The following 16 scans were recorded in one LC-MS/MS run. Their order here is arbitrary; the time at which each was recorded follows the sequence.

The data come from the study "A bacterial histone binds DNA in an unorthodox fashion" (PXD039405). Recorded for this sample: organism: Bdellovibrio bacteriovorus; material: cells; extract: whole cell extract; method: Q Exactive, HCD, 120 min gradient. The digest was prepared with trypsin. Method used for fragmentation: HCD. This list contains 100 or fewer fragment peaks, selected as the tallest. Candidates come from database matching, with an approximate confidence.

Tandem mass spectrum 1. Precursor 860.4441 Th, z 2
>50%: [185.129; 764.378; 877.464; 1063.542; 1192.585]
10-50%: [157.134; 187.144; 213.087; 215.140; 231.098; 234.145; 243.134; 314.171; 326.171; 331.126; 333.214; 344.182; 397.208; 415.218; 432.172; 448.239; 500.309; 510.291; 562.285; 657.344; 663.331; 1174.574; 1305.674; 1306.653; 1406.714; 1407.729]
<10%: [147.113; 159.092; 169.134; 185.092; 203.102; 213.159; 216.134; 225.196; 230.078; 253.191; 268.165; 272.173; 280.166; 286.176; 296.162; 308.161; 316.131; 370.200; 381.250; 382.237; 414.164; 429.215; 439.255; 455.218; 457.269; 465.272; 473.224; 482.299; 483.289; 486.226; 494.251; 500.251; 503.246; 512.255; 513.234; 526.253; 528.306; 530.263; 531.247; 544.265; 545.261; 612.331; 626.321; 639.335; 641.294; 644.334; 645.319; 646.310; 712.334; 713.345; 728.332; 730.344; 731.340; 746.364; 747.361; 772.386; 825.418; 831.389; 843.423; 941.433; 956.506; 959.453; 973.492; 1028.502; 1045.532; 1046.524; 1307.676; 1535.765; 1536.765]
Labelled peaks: 147.113: y1 | 157.134: a2 | 159.092: immonium W | 185.092: int. TT-H2O | 185.129: b2 | 187.144: int. TL-CO | 203.102: int. TT | 213.087: int. ET-H2O | 215.140: int. TL | 216.134: y2-H2O | 230.078: int. ND | 231.098: int. ET | 234.145: y2 | 243.134: int. LE | 286.176: a3 | 296.162: b3-H2O | 314.171: b3 | 316.131: int. EW | 326.171: int. LET-H2O | 331.126: int. TND | 333.214: y3 | 344.182: int. LET | 397.208: b4-H2O | 415.218: b4 | 429.215: int. LEW | 432.172: int. TTND | 448.239: y4 | 457.269: int. LETL | 473.224: int. ETLE | 500.309: a5 | 510.291: b5-H2O | 528.306: b5 | 530.263: int. TLEW | 545.261: y5-NH3 | 562.285: y5 | 639.335: b6-H2O | 644.334: y11-H2O++ | 645.319: y6-H2O | 646.310: y6-NH3 | 657.344: b6 | 663.331: y6 | 746.364: y7-H2O | 764.378: y7 | 825.418: b7-H2O | 843.423: b7 | 877.464: y8 | 956.506: b8 | 1045.532: y9-H2O | 1046.524: y9-NH3 | 1063.542: y9 | 1174.574: y10-H2O | 1192.585: y10 | 1305.674: y11 | 1406.714: y12 | 1535.765: y13 | 1536.765: y13 M+1
Sequence: ALETLEWLTTNDVSK
Confidence: confident
Not ruled out: n/a
Elution time: 126.8 minutes

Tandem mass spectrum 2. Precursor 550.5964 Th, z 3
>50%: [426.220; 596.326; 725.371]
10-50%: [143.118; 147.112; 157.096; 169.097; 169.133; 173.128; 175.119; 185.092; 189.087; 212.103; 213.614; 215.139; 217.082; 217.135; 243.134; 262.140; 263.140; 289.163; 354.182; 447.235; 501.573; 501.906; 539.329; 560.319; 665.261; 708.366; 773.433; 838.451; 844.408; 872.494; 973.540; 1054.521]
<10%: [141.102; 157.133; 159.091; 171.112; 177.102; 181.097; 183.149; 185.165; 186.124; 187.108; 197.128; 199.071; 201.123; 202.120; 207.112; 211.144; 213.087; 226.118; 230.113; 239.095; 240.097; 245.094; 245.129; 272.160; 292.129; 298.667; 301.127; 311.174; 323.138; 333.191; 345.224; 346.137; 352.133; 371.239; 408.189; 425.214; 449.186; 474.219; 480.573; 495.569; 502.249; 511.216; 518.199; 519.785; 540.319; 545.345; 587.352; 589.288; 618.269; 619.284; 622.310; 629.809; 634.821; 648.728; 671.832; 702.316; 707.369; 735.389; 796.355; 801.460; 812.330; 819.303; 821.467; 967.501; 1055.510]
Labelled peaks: 175.119: y1 | 213.614: y3++ | 217.135: a2 | 245.129: b2 | 289.163: y2 | 292.129: int. GFS | 298.667: y5++ | 352.133: int. M[+15.9949]GF | 354.182: y6-H2O++ | 426.220: y3 | 449.186: b4 | 501.573: y13+++ | 596.326: y5 | 619.284: b6-CH4SO | 629.809: y11++ | 665.261: int. PM[+15.9949]GFSE | 725.371: y6 | 812.330: b7 | 838.451: y7 | 967.501: y8 | 1054.521: y9
Sequence: FPM[+15.9949]GFSELEGIHNR
Confidence: fairly confident
Not ruled out: n/a
Elution time: 97.8 minutes

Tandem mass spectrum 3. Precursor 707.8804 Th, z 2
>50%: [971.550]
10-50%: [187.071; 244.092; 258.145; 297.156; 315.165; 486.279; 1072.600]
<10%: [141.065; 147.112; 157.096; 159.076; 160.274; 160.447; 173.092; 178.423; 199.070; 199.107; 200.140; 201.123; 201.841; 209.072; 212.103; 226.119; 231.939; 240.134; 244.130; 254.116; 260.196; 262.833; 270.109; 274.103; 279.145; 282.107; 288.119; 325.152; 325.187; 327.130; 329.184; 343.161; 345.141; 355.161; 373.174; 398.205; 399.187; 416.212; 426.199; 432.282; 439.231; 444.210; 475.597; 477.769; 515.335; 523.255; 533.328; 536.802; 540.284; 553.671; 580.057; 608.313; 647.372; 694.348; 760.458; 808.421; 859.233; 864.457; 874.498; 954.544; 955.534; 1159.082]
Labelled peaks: 147.112: y1 | 157.096: int. GV | 159.076: a2 | 173.092: int. TA | 187.071: b2 | 199.107: int. TP | 201.123: int. VT | 212.103: int. PN | 240.134: int. GVT-H2O | 244.092: b3 | 258.145: int. GVT | 260.196: y2 | 315.165: a4 | 325.152: b4-H2O | 325.187: int. PNL | 329.184: int. LNT | 343.161: b4 | 373.174: int. DGVT | 416.212: a5 | 426.199: b5-H2O | 432.282: y4 | 439.231: int. PNLN | 444.210: b5 | 477.769: y9-NH3++ | 486.279: y9++ | 523.255: b6-H2O | 533.328: y5 | 536.802: y10++ | 647.372: y6 | 760.458: y7 | 874.498: y8 | 971.550: y9 | 1072.600: y10
Sequence: ADGVTPNLNTTALK
Confidence: confident
Not ruled out: n/a
Elution time: 83.0 minutes

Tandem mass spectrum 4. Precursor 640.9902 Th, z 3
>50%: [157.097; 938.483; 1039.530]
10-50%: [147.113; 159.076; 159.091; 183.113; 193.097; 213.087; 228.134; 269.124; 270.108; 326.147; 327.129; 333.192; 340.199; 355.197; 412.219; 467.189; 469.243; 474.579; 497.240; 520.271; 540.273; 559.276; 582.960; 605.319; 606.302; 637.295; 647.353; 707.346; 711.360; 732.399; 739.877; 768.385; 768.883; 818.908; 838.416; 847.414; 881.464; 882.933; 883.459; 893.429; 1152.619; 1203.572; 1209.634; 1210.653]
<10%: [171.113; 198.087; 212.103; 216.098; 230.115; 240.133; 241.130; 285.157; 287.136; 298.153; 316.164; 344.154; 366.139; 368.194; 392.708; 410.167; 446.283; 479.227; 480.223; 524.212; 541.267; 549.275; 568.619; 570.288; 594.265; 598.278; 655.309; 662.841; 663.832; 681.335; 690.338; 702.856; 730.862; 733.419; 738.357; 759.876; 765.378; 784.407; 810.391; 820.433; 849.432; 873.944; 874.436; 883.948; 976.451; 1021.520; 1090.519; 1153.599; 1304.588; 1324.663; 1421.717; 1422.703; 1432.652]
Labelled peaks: 147.113: y1 | 157.097: b2 | 159.076: int. GT | 159.091: immonium W | 171.113: int. VA | 198.087: int. GTG-H2O | 212.103: int. GGP | 213.087: int. PD | 216.098: int. GTG | 228.134: b3 | 230.115: int. AGT | 270.108: int. GPD | 285.157: b4 | 287.136: int. AGTG | 316.164: y2-NH3 | 327.129: int. GGPD | 333.192: y2 | 368.194: b5-H2O | 392.708: y6++ | 446.283: y3 | 520.271: y9++ | 549.275: int. PHSNI | 605.319: y11++ | 647.353: y5 | 662.841: y12++ | 681.335: b16++ | 702.856: y13-NH3++ | 711.360: y13++ | 730.862: y14-H2O++ | 738.357: b17++ | 739.877: y14++ | 759.876: y15-NH3++ | 768.385: y15++ | 768.883: y15++ M+1 | 784.407: y6 | 810.391: y16-NH3++ | 818.908: y16++ | 838.416: y17-H2O++ | 847.414: y17++ | 873.944: y18-H2O++ | 874.436: y18-NH3++ | 881.464: y7 | 882.933: y18++ | 938.483: y8 | 1021.520: y9-H2O | 1039.530: y9 | 1152.619: y10 | 1209.634: y11 | 1324.663: y12 | 1421.717: y13
Sequence: GVAGTGGPDGITGPHSNIWK
Confidence: confident
Not ruled out: n/a
Elution time: 81.9 minutes

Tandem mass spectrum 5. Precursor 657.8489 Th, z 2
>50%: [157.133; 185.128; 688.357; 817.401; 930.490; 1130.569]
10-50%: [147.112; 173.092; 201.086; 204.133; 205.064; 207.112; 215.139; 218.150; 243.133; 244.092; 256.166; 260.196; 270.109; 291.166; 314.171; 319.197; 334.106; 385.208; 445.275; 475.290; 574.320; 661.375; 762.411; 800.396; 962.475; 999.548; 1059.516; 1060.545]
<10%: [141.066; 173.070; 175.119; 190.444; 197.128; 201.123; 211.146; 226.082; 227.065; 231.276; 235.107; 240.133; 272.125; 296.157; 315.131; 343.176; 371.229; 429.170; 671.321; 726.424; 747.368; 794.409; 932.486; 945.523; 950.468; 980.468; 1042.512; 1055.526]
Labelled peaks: 147.112: y1 | 157.133: a2 | 173.092: int. AE-CO | 185.128: b2 | 201.086: int. AE | 215.139: int. EL-CO | 226.082: int. EN-H2O | 243.133: int. EL | 244.092: int. EN | 256.166: b3 | 260.196: y2 | 314.171: int. LAE | 315.131: int. EGQ | 371.229: y3-NH3 | 385.208: b4 | 429.170: int. NEGQ | 445.275: y4 | 574.320: y5 | 688.357: y6 | 817.401: y7 | 930.490: y8 | 1042.512: y9-NH3 | 1059.516: y9 | 1130.569: y10
Sequence: ALAELENEGQIK
Confidence: confident
Not ruled out: n/a
Elution time: 77.6 minutes

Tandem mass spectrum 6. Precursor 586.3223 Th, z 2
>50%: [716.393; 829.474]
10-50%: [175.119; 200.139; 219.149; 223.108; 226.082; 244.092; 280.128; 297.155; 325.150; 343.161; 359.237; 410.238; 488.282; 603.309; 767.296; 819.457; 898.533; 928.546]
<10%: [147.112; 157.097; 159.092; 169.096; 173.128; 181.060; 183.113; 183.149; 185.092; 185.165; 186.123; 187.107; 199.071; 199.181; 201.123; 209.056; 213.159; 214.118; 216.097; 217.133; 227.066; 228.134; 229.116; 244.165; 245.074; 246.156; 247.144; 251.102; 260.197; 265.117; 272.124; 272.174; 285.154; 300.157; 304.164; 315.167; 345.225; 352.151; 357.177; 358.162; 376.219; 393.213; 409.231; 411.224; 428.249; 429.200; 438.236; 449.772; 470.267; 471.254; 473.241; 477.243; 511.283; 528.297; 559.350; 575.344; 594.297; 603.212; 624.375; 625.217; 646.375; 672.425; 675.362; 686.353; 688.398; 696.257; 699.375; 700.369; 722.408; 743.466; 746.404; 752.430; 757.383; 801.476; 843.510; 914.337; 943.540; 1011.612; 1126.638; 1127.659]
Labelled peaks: 175.119: y1 | 185.165: int. VI-CO | 186.123: int. NV-CO | 201.123: int. LD-CO | 213.159: int. VI | 214.118: int. NV | 216.097: a2 | 226.082: b2-H2O | 227.066: b2-NH3 | 229.116: int. LD | 244.092: b2 | 246.156: y2 | 315.167: a3 | 325.150: b3-H2O | 343.161: b3 | 358.162: int. LDE | 359.237: y3 | 429.200: int. DELA | 438.236: b4-H2O | 470.267: y4-H2O | 471.254: y4-NH3 | 488.282: y4 | 603.309: y5 | 716.393: y6 | 829.474: y7 | 928.546: y8
Sequence: ENVILDELAR
Confidence: confident
Not ruled out: n/a
Elution time: 116.5 minutes

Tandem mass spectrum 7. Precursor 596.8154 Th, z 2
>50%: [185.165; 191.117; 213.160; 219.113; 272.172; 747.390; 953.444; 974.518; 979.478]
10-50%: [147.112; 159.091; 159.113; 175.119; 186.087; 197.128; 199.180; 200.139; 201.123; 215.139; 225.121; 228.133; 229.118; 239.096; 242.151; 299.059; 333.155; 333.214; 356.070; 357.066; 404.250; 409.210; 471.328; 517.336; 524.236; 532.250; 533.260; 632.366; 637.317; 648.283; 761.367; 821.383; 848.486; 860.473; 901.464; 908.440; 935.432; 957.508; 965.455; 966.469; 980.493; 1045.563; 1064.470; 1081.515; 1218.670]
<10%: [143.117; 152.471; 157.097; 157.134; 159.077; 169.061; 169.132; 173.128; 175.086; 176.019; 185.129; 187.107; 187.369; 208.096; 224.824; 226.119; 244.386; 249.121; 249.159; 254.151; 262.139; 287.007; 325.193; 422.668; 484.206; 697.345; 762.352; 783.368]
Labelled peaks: 147.112: y1 | 191.117: a2 | 219.113: b2 | 333.155: b3 | 333.214: y3 | 404.250: y4 | 517.336: y5 | 632.366: y6 | 747.390: y7 | 860.473: y8 | 974.518: y9 | 1045.563: y10
Sequence: FANLDDLASVK
Confidence: confident
Not ruled out: n/a
Elution time: 107.4 minutes

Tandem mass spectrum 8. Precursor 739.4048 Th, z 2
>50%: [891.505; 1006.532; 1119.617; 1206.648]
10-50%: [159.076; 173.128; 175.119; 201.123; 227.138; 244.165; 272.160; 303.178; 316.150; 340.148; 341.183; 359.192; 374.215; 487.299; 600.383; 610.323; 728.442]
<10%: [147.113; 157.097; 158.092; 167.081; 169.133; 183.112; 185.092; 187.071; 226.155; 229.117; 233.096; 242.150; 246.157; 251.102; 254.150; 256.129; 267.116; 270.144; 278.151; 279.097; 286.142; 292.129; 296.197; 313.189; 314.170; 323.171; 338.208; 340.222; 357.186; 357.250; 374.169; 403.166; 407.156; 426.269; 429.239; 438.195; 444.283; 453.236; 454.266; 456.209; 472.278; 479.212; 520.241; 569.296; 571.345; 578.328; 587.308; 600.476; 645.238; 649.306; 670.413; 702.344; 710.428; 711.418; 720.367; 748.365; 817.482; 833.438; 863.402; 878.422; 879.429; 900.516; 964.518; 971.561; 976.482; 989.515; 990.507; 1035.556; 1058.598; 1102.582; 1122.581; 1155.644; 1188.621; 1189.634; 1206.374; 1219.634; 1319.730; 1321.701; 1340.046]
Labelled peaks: 158.092: y1-NH3 | 159.076: b2 | 173.128: int. LS-CO | 175.119: y1 | 183.112: int. LS-H2O | 201.123: int. LS | 229.117: int. LD | 242.150: int. QL | 244.165: a3 | 246.157: y2 | 251.102: int. DY-CO | 254.150: b3-H2O | 272.160: b3 | 279.097: int. DY | 292.129: int. YQ | 303.178: y3 | 313.189: int. IAGA | 316.150: int. SLD | 341.183: b4-H2O | 357.186: y4-NH3 | 359.192: b4 | 374.215: y4 | 407.156: int. DYQ | 426.269: int. QLIA | 444.283: a5 | 454.266: b5-H2O | 472.278: b5 | 479.212: int. SLDY | 487.299: y5 | 520.241: int. LDYQ | 569.296: b6-H2O | 587.308: b6 | 600.383: y6 | 711.418: y7-NH3 | 728.442: y7 | 878.422: b8 | 879.429: b8 M+1 | 891.505: y8 | 1006.532: y9 | 1102.582: y10-NH3 | 1119.617: y10 | 1206.648: y11 | 1319.730: y12
Sequence: SALSLDYQLIAGAR
Confidence: confident
Not ruled out: n/a
Likely co-fragmented peptide: EMPSAM[+15.9949]FVVDLPK (2+, m/z 740.36): 147.113: y1 | 357.250: y3 | 571.345: y5 | 670.413: y6 | 817.482: y7 | 964.518: y8 | 1035.556: y9 | 1122.581: y10 | 1219.634: y11
Elution time: 122.8 minutes

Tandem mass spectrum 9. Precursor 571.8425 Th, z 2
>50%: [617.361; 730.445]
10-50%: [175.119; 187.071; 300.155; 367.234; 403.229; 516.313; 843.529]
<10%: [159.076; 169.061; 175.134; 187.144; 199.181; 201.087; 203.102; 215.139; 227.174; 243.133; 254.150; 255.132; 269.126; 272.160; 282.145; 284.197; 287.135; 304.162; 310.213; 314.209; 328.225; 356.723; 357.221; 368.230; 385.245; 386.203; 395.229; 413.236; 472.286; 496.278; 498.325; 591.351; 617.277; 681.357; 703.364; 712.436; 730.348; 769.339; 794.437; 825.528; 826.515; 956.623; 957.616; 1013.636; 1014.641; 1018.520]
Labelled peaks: 159.076: a2 | 169.061: b2-H2O | 175.119: y1 | 187.071: b2 | 187.144: int. LT-CO | 199.181: int. LL-CO | 215.139: int. LT | 227.174: int. LL | 272.160: a3 | 282.145: b3-H2O | 284.197: int. GLL | 287.135: y2-NH3 | 300.155: b3 | 304.162: y2 | 310.213: int. LLT-H2O | 314.209: int. TIV | 328.225: int. LLT | 356.723: y6-H2O++ | 385.245: a4 | 386.203: y3-NH3 | 395.229: b4-H2O | 403.229: y3 | 413.236: b4 | 516.313: y4 | 617.361: y5 | 712.436: y6-H2O | 730.445: y6 | 843.529: y7 | 1013.636: y9 | 1014.641: y9 M+1
Sequence: EGLLLTIVER
Confidence: confident
Not ruled out: n/a
Elution time: 124.0 minutes

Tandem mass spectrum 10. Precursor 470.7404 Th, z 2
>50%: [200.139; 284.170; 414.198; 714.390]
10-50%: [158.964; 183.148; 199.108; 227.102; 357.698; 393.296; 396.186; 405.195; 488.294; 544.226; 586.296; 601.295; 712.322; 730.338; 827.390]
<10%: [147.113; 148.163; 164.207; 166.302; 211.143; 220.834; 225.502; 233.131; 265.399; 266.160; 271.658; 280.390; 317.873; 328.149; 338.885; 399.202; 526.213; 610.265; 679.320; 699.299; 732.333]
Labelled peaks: 147.113: y1 | 183.148: a2 | 199.108: int. PE-CO | 211.143: b2 | 227.102: int. PE | 266.160: y2-H2O | 284.170: y2 | 328.149: int. PET | 399.202: y3 | 405.195: y7-H2O++ | 414.198: y7++ | 544.226: int. PETTD | 601.295: y5 | 712.322: y6-H2O | 730.338: y6 | 827.390: y7
Sequence: LPETTDHK
Confidence: confident
Not ruled out: n/a
Elution time: 31.3 minutes

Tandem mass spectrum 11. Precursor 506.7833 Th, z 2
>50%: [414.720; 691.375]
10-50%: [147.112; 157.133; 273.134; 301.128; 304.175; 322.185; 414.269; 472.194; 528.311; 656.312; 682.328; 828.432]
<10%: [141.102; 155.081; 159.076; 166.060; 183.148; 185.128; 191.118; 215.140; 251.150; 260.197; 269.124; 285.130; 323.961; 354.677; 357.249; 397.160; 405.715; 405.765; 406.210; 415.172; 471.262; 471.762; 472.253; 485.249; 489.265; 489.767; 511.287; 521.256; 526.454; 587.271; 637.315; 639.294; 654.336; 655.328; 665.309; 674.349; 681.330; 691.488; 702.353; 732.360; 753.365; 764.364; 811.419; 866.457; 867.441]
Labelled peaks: 147.112: y1 | 155.081: int. GP | 157.133: a2 | 185.128: b2 | 251.150: int. IH | 260.197: y2 | 269.124: int. NGP | 273.134: int. HY-CO | 301.128: int. HY | 304.175: b3-H2O | 322.185: b3 | 357.249: y3 | 406.210: y7-NH3++ | 414.269: y4 | 414.720: y7++ | 415.172: int. HYN | 471.262: y8++ | 471.762: y8++ M+1 | 472.194: int. HYNG | 485.249: b4 | 511.287: y5-NH3 | 528.311: y5 | 656.312: b6 | 674.349: y6-NH3 | 691.375: y6 | 753.365: b7 | 828.432: y7
Sequence: AIHYNGPLK
Confidence: confident
Not ruled out: n/a
Elution time: 49.6 minutes

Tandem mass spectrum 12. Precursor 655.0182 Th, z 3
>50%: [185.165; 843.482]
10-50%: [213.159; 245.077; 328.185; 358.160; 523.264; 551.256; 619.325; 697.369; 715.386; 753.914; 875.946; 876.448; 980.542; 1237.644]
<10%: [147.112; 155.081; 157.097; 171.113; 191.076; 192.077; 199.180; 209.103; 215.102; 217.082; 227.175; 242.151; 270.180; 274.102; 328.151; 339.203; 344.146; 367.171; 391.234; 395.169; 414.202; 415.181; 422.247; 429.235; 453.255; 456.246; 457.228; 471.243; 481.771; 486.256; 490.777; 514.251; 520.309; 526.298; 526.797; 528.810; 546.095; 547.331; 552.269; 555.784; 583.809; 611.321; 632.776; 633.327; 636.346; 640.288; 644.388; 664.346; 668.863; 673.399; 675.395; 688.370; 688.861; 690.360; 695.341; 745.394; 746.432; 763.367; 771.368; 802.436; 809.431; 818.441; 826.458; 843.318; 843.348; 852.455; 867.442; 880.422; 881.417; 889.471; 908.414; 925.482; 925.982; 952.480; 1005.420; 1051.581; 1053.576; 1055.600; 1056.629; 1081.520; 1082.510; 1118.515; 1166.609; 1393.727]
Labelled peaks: 147.112: y1 | 157.097: int. GV | 171.113: int. LG | 185.165: a2 | 209.103: int. AH | 213.159: b2 | 215.102: int. VD | 217.082: int. DE-CO | 245.077: int. DE | 270.180: int. LGV | 328.185: b3 | 344.146: int. VDE | 358.160: int. DEL | 391.234: y3 | 395.169: int. ADAH | 415.181: int. DELG | 422.247: y8++ | 429.235: a4 | 453.255: int. PAGAR | 457.228: b4 | 490.777: y9++ | 526.298: y10++ | 526.797: y10++ M+1 | 547.331: y4 | 583.809: y11++ | 619.325: y12++ | 668.863: y13++ | 675.395: y6 | 688.370: y14-H2O++ | 688.861: y14-NH3++ | 697.369: y14++ | 745.394: y15-NH3++ | 746.432: y7 | 753.914: y15++ | 809.431: y16-H2O++ | 818.441: y16++ | 826.458: y8-NH3 | 843.482: y8 | 867.442: y17-NH3++ | 875.946: y17++ | 876.448: y17++ M+1 | 925.482: y18++ | 925.982: y18++ M+1 | 980.542: y9 | 1051.581: y10 | 1166.609: y11 | 1237.644: y12 | 1393.727: y14
Sequence: IVDELGVADAHPAGARPFK
Confidence: confident
Not ruled out: n/a
Elution time: 75.6 minutes

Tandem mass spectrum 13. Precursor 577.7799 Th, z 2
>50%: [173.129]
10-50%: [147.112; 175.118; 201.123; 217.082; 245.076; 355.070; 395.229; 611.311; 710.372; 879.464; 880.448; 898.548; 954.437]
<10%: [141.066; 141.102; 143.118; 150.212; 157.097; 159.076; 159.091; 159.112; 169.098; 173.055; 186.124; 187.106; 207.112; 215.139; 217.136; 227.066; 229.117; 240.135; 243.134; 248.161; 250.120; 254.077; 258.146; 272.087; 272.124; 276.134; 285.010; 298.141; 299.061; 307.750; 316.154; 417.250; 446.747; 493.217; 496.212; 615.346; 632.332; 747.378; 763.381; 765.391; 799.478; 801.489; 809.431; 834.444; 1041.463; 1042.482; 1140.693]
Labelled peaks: 147.112: y1 | 159.112: int. VS-CO | 169.098: int. VS-H2O | 173.129: a2 | 187.106: int. VS | 201.123: b2 | 217.082: int. SE | 227.066: int. DE-H2O | 229.117: int. LD | 245.076: int. DE | 248.161: y2 | 298.141: b3-H2O | 316.154: b3 | 395.229: y3 | 611.311: y5 | 710.372: y6 | 954.437: y8
Sequence: SLDEVSEFTK
Confidence: confident
Not ruled out: n/a
Elution time: 88.2 minutes

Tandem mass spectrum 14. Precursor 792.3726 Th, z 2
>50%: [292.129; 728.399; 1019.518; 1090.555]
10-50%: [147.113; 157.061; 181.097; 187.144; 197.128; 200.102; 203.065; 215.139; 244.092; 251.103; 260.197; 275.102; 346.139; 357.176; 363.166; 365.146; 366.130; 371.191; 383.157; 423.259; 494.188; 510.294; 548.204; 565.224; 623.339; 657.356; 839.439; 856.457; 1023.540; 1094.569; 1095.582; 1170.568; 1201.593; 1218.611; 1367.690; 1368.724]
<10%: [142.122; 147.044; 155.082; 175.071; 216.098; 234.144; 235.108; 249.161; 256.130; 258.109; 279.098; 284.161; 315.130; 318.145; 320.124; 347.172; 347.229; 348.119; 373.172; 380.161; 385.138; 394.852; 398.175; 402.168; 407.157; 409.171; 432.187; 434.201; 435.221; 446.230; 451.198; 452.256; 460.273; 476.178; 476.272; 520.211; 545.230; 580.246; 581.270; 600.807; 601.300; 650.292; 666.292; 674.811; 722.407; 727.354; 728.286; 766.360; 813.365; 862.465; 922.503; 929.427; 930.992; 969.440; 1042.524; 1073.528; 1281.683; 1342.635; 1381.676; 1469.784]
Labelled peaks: 147.113: y1 | 175.071: a2 | 200.102: int. QA | 203.065: b2 | 235.108: int. AY | 251.103: int. SY | 260.197: y2 | 279.098: int. DY | 292.129: int. YQ | 347.172: int. QAF | 348.119: b3-H2O | 363.166: int. YQA | 366.130: b3 | 407.157: int. DYQ | 423.259: y3 | 434.201: int. AYQA | 476.178: b4-H2O | 494.188: b4 | 510.294: y4 | 548.204: b5-NH3 | 565.224: b5 | 600.807: y10-H2O++ | 601.300: y10-NH3++ | 657.356: y5 | 728.286: b6 | 728.399: y6 | 839.439: y7-NH3 | 856.457: y7 | 1019.518: y8 | 1073.528: y9-NH3 | 1090.555: y9 | 1201.593: y10-NH3 | 1218.611: y10 | 1381.676: y11
Sequence: SDYQAYQAFSYLK
Confidence: confident
Not ruled out: n/a
Likely co-fragmented peptide: ITSSVATEAVFELSK (2+, m/z 791.42): 215.139: b2 | 234.144: y2 | 347.229: y3 | 476.272: y4 | 623.339: y5 | 722.407: y6 | 1023.540: y9 | 1094.569: y10
Elution time: 117.2 minutes

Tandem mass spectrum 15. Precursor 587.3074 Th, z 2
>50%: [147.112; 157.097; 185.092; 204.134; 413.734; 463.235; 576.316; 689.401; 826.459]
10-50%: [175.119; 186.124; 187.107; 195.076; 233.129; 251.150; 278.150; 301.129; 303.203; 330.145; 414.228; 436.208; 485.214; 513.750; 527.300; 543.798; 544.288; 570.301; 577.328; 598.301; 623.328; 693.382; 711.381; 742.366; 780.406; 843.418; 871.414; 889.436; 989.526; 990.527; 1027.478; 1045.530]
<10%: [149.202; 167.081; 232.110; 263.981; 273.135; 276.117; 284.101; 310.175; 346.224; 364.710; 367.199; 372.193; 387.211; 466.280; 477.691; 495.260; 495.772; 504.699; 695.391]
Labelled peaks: 147.112: y1 | 157.097: a2 | 167.081: b2-H2O | 185.092: b2 | 186.124: y2-H2O | 187.107: y2-NH3 | 204.134: y2 | 251.150: int. HL | 273.135: int. YH-CO | 301.129: int. YH | 303.203: y3 | 330.145: b3-H2O | 413.734: y7++ | 436.208: b7++ | 463.235: y4 | 485.214: b4 | 495.260: y8++ | 527.300: int. YHLL | 543.798: y9++ | 570.301: a5 | 576.316: y5 | 598.301: b5 | 689.401: y6 | 693.382: b6-H2O | 711.381: b6 | 826.459: y7 | 843.418: a7 | 871.414: b7 | 989.526: y8 | 990.527: y8 M+1
Sequence: SPYHLLC[+57.0215]VGK
Confidence: confident
Not ruled out: n/a
Elution time: 69.0 minutes

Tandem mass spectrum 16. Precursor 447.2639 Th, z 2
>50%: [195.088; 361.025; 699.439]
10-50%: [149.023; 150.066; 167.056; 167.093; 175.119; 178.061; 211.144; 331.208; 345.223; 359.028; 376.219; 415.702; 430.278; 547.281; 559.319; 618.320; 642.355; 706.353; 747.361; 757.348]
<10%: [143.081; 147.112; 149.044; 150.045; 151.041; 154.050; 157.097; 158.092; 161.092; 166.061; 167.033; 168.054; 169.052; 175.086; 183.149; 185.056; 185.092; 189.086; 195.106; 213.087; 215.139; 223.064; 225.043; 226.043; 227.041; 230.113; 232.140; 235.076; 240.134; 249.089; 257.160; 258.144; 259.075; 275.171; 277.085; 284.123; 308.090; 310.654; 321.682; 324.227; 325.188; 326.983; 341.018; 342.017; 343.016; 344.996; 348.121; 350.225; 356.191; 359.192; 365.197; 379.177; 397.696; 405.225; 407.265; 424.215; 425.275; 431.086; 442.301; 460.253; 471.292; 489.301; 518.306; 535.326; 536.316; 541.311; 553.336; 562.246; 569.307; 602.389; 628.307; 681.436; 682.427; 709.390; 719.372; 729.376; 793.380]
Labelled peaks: 147.112: y1 | 167.093: a2 | 195.088: b2 | 257.160: y2-H2O | 258.144: y2-NH3 | 275.171: y2 | 324.227: int. PLL | 350.225: y6++ | 359.192: y3-NH3 | 376.219: y3 | 405.225: b4 | 425.275: int. PLLT | 471.292: y4-H2O | 489.301: y4 | 518.306: b5 | 553.336: int. PLLTQ | 602.389: y5 | 681.436: y6-H2O | 699.439: y6
Sequence: GHPLLTQK
Confidence: confident
Not ruled out: n/a
Likely co-fragmented peptide: M[+15.9949]EASDLGR (2+, m/z 447.70): 175.119: y1 | 232.140: y2 | 277.085: b2 | 345.223: y3 | 348.121: b3 | 460.253: y4 | 547.281: y5 | 618.320: y6 | 747.361: y7
Elution time: 37.3 minutes